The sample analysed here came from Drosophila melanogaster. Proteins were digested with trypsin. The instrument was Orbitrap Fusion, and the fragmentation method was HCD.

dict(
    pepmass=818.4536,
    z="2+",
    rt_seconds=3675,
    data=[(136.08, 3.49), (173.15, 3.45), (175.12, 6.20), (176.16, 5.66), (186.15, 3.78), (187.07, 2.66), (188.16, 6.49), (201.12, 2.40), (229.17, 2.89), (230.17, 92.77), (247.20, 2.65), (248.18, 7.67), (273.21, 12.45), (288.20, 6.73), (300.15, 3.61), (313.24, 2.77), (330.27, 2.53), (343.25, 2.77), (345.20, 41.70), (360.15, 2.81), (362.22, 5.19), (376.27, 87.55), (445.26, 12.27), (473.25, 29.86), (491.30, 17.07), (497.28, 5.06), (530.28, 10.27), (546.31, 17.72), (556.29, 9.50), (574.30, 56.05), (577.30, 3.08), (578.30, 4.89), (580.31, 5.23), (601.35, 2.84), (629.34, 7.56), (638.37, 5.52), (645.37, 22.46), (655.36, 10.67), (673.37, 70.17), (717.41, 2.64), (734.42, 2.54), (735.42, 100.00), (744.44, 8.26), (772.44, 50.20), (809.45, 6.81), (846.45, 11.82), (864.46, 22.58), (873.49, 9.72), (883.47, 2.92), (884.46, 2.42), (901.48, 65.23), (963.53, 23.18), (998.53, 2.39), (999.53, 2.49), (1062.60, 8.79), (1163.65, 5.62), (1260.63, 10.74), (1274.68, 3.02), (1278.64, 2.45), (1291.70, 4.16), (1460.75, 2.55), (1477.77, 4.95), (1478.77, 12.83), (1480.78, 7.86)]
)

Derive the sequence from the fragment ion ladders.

The precursor at m/z 818.4536 with charge 2+ has a neutral mass of 1634.893 Da.

Series: y; read from: C-terminus; start: water plus a proton (19.018):
y1 376.27: +357.25 = K(+229.16)
y2 491.30: +115.03 = D
y3 638.37: +147.07 = F
y4 735.42: +97.05 = P
y5 864.46: +129.04 = E
y6 963.53: +99.07 = V
y7 1062.60: +99.07 = V
y8 1163.65: +101.05 = T
y9 1291.70: +128.05 = Q
From the final y ion to the whole peptide (MH+): 344.20 = D with the terminal +229.16

Series: b; read from: N-terminus; start: a proton (1.007):
b1 345.20: +344.19 = D with the terminal +229.16
b2 473.25: +128.05 = Q
b3 574.30: +101.05 = T
b4 673.37: +99.07 = V
b5 772.44: +99.07 = V
b6 901.48: +129.04 = E
b7 998.53: +97.05 = P
b9 1260.63: +262.10 = a gap (could be D + F, or M + M, in either order)
Between the last b ion and the whole peptide (MH+ - H2O): 357.26 = K(+229.16)

[+229.1629]-DQTVVEPFDK[+229.1629], calculated mass 1634.892 Da, is the peptide that was matched.

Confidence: 0.99
Peak labels: 376.27 (y1) | 491.30 (y2) | 638.37 (y3) | 735.42 (y4) | 864.46 (y5) | 963.53 (y6) | 1062.60 (y7) | 1163.65 (y8) | 1291.70 (y9) | 345.20 (b1) | 473.25 (b2) | 574.30 (b3) | 673.37 (b4) | 772.44 (b5) | 901.48 (b6) | 998.53 (b7) | 1260.63 (b9) | 717.41 (y4-H2O) | 846.45 (y5-H2O) | 1274.68 (y9-NH3) | 556.29 (b3-H2O) | 655.36 (b4-H2O) | 883.47 (b6-H2O) | 884.46 (b6-NH3) | 445.26 (a2) | 546.31 (a3) | 645.37 (a4) | 744.44 (a5) | 873.49 (a6) | 809.45 (p-H2O^2+) | 201.12 (internal TV) | 360.15 (internal PFD) | 230.17 (tag ion) | 999.53 (b7 13C)